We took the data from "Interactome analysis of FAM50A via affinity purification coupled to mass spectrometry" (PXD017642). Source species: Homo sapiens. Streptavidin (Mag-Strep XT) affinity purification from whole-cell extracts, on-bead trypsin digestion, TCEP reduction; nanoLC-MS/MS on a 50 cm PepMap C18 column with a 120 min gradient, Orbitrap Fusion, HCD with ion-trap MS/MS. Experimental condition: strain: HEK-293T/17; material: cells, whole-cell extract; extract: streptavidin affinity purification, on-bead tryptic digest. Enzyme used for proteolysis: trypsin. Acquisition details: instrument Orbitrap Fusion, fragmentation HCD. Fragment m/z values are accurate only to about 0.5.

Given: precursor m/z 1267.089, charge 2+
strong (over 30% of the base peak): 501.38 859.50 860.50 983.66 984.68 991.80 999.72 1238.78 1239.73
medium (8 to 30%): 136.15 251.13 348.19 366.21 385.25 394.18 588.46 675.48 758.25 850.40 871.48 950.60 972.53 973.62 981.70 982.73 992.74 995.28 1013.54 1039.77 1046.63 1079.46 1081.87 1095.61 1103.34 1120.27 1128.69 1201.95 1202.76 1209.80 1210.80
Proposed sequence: FSDADGKEYDFGTQLPSSSPGSLK
Conf.: probable, 90%
Modifications: none; Elemental formula: C111H165N27O41; Calculated mass: 2532.1656 Da; Cleavages seen: 8 of 23; Source protein: E3 ubiquitin-protein ligase RNF220 (RNF220, Q5VTB9); Residues: 155-178; Protein's organism: Homo sapiens; Neutral mass: 2532.163 Da; Stretches of unproven order: F1-D5, G6-E8, D10-Q14, P16-S17, P20-K24
Matched peaks: 136.15 [Imm-Y]; 501.38 [y5]; 588.46 [y6]; 675.48 [y7]; 850.40 [b8]; 859.50 [y9]; 860.50 [y9 isotope]; 972.53 [y10]; 999.72 [y19++]; 1013.54 [b9]; 1128.69 [b10 or b22-H2O++]